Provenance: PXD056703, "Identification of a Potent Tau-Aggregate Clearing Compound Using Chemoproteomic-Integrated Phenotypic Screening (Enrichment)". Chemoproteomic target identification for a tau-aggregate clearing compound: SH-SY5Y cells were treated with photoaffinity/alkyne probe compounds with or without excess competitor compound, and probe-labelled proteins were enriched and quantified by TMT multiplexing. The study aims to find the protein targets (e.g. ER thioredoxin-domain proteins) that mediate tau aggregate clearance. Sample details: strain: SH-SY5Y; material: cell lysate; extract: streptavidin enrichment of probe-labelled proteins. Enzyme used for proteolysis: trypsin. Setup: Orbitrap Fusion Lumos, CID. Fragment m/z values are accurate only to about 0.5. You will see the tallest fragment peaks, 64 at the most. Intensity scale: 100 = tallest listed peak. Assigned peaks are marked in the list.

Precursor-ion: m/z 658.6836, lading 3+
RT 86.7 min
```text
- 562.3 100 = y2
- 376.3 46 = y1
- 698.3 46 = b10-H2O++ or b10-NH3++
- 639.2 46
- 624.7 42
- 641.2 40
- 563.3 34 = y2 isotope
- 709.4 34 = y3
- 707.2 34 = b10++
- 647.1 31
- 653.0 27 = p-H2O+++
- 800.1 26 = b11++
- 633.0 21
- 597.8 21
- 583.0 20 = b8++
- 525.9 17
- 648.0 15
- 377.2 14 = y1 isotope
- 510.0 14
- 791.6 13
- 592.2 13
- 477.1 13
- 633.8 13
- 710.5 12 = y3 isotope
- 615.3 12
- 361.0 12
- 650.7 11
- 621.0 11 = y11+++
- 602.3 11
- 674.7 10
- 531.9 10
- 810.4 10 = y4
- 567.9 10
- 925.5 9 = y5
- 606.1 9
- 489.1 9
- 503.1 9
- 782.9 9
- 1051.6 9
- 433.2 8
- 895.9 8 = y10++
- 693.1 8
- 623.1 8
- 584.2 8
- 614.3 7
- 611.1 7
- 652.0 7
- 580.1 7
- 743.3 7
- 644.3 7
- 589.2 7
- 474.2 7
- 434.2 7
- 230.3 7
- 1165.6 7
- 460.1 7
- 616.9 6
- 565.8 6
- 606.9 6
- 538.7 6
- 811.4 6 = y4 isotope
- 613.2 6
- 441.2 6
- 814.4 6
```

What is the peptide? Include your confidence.
#1 IADDK[TMT6plex]YNDTFWK[TMT6plex] (prob. 0.95)

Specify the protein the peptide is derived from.
Endoplasmin (HSP90B1, P14625), residues 475 to 486.

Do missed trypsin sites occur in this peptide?
missed=1; after K5.